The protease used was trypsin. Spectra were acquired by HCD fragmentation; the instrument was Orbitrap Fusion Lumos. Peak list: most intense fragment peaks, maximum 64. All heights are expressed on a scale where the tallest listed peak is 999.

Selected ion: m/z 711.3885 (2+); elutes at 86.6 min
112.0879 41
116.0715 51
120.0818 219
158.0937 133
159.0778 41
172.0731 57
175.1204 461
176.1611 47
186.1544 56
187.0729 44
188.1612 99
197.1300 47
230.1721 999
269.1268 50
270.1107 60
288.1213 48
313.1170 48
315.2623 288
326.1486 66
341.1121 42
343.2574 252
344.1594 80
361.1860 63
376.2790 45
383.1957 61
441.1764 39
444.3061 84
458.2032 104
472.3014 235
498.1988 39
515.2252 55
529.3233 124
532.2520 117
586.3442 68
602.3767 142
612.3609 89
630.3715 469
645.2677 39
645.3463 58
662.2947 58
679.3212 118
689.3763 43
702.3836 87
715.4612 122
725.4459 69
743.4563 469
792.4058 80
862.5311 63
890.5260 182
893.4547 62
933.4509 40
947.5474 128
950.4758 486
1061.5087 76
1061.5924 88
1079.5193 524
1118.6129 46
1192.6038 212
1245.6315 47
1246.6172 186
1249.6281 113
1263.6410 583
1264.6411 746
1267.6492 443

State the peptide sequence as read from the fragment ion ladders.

Precursor at m/z 711.3885 and 2+, hence neutral mass 1420.762 Da.

y ions read from the C-terminal end; the starting point is water plus a proton (19.018):
y1 175.1204: +156.1026 = R
y? 361.1860: +186.0656 = possibly W, or A + D, or E + G (order not shown)
y? 532.2520: +171.0660 = possibly G + N (order not shown)
y? 679.3212: +147.0692 = F
y? 792.4058: +113.0846 = L/I
y? 893.4547: +101.0489 = T
y? 950.4758: +57.0211 = G
y? 1079.5193: +129.0435 = E
Remainder from the last y ion to MH+: 342.25 = L/I with the terminal +229.16

The b ions, taken from the N-terminus, build up from a proton (1.007):
b1 343.2574: +342.2501 = L/I with the terminal +229.16
b2 472.3014: +129.0440 = E
b3 529.3233: +57.0219 = G
b4 630.3715: +101.0482 = T
b5 743.4563: +113.0848 = L/I
b6 890.5260: +147.0697 = F
b7 947.5474: +57.0214 = G
b8 1061.5924: +114.0450 = N
b9 1118.6129: +57.0205 = G
Remainder from the last b ion to MH+ minus water: 285.15 = possibly E + R, or V + W (order not shown)

The complement of y 175.1204 lies 129.04 from b 1118.6129: E

Peptide matched to the spectrum: (+229.16)-IEGTLFGNGER, computed mass 1420.751 Da. Note that the steps do not separate L from I.

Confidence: 0.99
Peak identities: 175.1204 y1, 361.1860 y3, 532.2520 y5, 679.3212 y6, 792.4058 y7, 893.4547 y8, 950.4758 y9, 1079.5193 y10, 343.2574 b1, 472.3014 b2, 529.3233 b3, 630.3715 b4, 743.4563 b5, 890.5260 b6, 947.5474 b7, 1061.5924 b8, 1118.6129 b9, 158.0937 y1-NH3, 344.1594 y3-NH3, 458.2032 y4-NH3, 515.2252 y5-NH3, 662.2947 y6-NH3, 933.4509 y9-NH3, 1061.5087 y10-H2O, 612.3609 b4-H2O, 725.4459 b5-H2O, 315.2623 a1, 444.3061 a2, 602.3767 a4, 715.4612 a5, 862.5311 a6, 702.3836 prec-H2O^2, 159.0778 internal GT, 172.0731 internal GN, 187.0729 internal EG, 270.1107 internal EGT-H2O, 288.1213 internal EGT, 112.0879 immonium R-NH3, 120.0818 immonium F, 230.1721 whole tag